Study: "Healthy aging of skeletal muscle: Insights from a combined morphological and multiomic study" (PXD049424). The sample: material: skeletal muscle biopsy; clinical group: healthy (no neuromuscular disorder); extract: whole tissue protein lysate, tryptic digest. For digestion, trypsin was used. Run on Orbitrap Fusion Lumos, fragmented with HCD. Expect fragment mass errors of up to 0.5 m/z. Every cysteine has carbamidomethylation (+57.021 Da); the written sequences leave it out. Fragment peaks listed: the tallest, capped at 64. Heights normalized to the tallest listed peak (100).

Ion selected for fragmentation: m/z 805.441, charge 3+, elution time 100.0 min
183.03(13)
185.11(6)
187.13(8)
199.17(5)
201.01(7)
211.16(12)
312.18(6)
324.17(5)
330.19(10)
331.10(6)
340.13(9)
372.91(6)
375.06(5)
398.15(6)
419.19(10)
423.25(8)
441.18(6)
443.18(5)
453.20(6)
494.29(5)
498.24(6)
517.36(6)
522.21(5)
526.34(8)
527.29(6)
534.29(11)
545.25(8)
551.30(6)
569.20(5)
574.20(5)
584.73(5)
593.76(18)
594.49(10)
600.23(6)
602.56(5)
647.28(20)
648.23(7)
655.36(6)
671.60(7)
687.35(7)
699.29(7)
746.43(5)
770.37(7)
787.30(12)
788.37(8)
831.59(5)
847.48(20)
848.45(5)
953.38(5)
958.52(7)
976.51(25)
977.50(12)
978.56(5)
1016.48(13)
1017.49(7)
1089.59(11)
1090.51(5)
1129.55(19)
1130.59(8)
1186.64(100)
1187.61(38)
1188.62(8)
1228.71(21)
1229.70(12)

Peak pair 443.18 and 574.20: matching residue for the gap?
They sit 131.02 apart, and that matches methionine (M) (residue mass 131.04).

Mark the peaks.
419.19 y3+, 534.29 y4+, 647.28 y5+, 324.17 y5++, 746.43 y6+, 847.48 y7+, 976.51 y8+, 1089.59 y9+, 1186.64 y10+, 593.76 y10++, 330.19 b3+, 443.18 b4+, 574.20 b5+, 1016.48 b9+, 1129.55 b10+, 1228.71 b11+, 958.52 y8-H2O+, 183.03 b2-H2O+, 312.18 b3-H2O+, 648.23 y5+ M+1, 848.45 y7+ M+1, 977.50 y8+ M+1, 1017.49 b9+ M+1, 1090.51 y9+ M+1, 1130.59 b10+ M+1, 1187.61 y10+ M+1, 1229.70 b11+ M+1

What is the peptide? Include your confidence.
1) LSEIMEKGQLVPLETVLDMLR (confidence 0.99)

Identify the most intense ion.
The identity of the m/z 1186.64 peak is y10+: the last 10 residues (PLETVLDMLR), charge 1+.

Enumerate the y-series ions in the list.
y3, y4, y5, y6, y7, y8, y9 and y10.